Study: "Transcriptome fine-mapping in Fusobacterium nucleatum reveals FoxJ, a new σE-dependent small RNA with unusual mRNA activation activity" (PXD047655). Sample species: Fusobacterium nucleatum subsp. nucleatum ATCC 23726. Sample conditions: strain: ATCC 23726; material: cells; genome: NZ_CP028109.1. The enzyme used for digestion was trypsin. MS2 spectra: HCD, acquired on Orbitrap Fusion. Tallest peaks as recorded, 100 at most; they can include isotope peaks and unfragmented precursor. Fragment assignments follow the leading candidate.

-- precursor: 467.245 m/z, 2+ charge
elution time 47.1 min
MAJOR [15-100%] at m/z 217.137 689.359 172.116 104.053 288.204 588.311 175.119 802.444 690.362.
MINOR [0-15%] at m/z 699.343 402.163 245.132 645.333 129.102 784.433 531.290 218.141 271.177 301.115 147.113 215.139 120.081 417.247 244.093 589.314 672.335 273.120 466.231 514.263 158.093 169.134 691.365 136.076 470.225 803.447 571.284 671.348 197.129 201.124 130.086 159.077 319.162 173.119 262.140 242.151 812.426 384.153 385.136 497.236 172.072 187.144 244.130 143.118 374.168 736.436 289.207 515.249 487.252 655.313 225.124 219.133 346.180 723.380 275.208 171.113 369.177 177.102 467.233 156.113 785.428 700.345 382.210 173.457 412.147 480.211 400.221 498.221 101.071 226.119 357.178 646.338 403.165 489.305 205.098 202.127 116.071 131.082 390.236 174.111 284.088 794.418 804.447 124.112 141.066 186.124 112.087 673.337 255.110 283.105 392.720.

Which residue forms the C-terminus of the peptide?
That is arginine (R).

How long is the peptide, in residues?
Residue count: 8.

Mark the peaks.
m/z 175.119: y1 +R
m/z 288.204: y2 +I
m/z 417.247: y3 +E
m/z 531.290: y4 +N
m/z 588.311: y5 +G
m/z 689.359: y6 +T
m/z 802.444: y7 +L
m/z 245.132: b2 +ML
m/z 346.180: b3 +T
m/z 158.093: y1-NH3
m/z 271.177: y2-NH3
m/z 400.221: y3-NH3
m/z 514.263: y4-NH3
m/z 571.284: y5-NH3
m/z 671.348: y6-H2O
m/z 672.335: y6-NH3
m/z 784.433: y7-H2O
m/z 392.720: y7-H2O^2
m/z 217.137: a2
m/z 131.082: internal TG-CO
m/z 141.066: internal TG-H2O
m/z 159.077: internal TG
m/z 172.072: internal GN
m/z 187.144: internal LT-CO
m/z 197.129: internal LT-H2O
m/z 215.139: internal LT
m/z 244.093: internal NE
m/z 255.110: internal TGN-H2O
m/z 273.120: internal TGN
m/z 283.105: internal GNE-H2O
m/z 301.115: internal GNE
m/z 357.178: internal NEI
m/z 402.163: internal TGNE
m/z 104.053: Imm-M
m/z 112.087: Imm-R-NH3
m/z 218.141: a2 M+1
m/z 289.207: y2 M+1
m/z 403.165: internal TGNE M+1
m/z 589.314: y5 M+1
m/z 673.337: y6-NH3 M+1
m/z 690.362: y6 M+1
m/z 691.365: y6 M+2
m/z 803.447: y7 M+1
m/z 804.447: y7 M+2

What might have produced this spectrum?
MLTGNEIR
Posterior probability: 0.99
Other possibilities: n/a

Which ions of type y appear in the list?
y1, y2, y3, y4, y5, y6 and y7.